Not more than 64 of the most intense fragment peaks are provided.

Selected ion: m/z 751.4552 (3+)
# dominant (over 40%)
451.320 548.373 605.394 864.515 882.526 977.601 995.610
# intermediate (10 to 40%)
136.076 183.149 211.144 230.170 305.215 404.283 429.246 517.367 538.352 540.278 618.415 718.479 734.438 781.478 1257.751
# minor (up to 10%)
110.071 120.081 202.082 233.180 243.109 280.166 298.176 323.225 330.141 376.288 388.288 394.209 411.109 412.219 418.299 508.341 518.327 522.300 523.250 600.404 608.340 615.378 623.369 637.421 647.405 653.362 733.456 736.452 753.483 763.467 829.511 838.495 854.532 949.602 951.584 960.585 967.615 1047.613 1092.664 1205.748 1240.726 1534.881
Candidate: [TMTpro]-VLTYTIPISNQLGPK[TMTpro] (confidence 0.99)
Mods: a TMTpro tag on the N-terminus and a TMTpro tag on K15
Elemental formula: C92[13C]14H176N20[15N]4O28
Share of listed intensity explained: 81%
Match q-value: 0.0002
From protein: Protein Aster-A (Gramd1a, Q3KR56)
Taxon: Rattus norvegicus
Precursor neutral mass: 2251.344 Da
Residues whose order the peaks leave open: N10-Q11
Marked peaks: y1 (451.320), y2 (548.373), y3 (605.394), y4 (718.479), y6 (960.585), y7 (1047.613), y9 (1257.751), b1 (404.283), b2 (517.367), b3 (618.415), b4 (781.478), b5 (882.526), b6 (995.610), b7 (1092.664), b8 (1205.748), b11 (1534.881), y5-NH3 (829.511), y9-NH3 (1240.726), b3-H2O (600.404), b4-H2O (763.467), b5-H2O (864.515), b6-H2O (977.601), a1 (376.288), a4 (753.483), a5 (854.532), a6 (967.615), int. IP-CO (183.149), int. SN (202.082), int. IP (211.144), int. NQ (243.109), int. PIS-H2O (280.166), int. PIS (298.176), int. SNQ (330.141), int. PISN (412.219), int. PISNQ (540.278), int. PISNQL (653.362), Imm-Y (136.076), tag ion (305.215)

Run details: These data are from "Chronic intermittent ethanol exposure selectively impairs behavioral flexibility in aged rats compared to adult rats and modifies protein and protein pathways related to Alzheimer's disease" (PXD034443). The sample was taken from Rattus norvegicus. Sample conditions: material: hippocampus; time: young adult (8 weeks old at start); tmt mix: ethanol gavage and water gavage rats; fraction: 22. Digestion enzyme: trypsin. The peptides were measured on Q Exactive HF.